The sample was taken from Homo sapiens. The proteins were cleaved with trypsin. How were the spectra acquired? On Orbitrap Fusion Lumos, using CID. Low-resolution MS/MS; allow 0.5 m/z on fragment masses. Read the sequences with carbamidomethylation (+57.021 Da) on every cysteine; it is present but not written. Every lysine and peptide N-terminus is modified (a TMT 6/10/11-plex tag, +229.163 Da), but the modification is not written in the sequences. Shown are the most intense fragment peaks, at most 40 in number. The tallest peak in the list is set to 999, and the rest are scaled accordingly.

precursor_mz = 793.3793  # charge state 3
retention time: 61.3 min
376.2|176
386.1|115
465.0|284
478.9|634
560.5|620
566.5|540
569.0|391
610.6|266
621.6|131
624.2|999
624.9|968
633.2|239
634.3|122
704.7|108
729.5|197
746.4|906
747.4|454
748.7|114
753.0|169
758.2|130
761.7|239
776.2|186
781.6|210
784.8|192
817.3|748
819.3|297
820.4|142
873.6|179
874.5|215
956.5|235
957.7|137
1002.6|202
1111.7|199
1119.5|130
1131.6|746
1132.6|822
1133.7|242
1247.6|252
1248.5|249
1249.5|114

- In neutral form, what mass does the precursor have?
  A neutral mass of 2377.116 Da follows from (m/z − 1.00728) × 3.

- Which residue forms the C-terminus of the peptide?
  It is lysine (K).

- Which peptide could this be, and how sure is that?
  GGCEWHYQPCGAPCLK
Estimated confidence: near certain, 99%
Alternatives: -

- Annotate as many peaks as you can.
  376.2 [y1], 478.9 [b6^2+], 560.5 [b7^2+], 566.5 [y8^2+], 624.2 [b8^2+], 633.2 [b4], 634.3 [b4 iso1], 746.4 [y4], 747.4 [y4 iso1], 753.0 [b10^2+], 781.6 [b11^2+], 817.3 [b12^2+ or y5], 819.3 [b5], 820.4 [b5 iso1], 873.6 [y12^2+], 874.5 [y6], 956.5 [b6], 1119.5 [b7], 1131.6 [y8], 1247.6 [b8], 1248.5 [b8 iso1]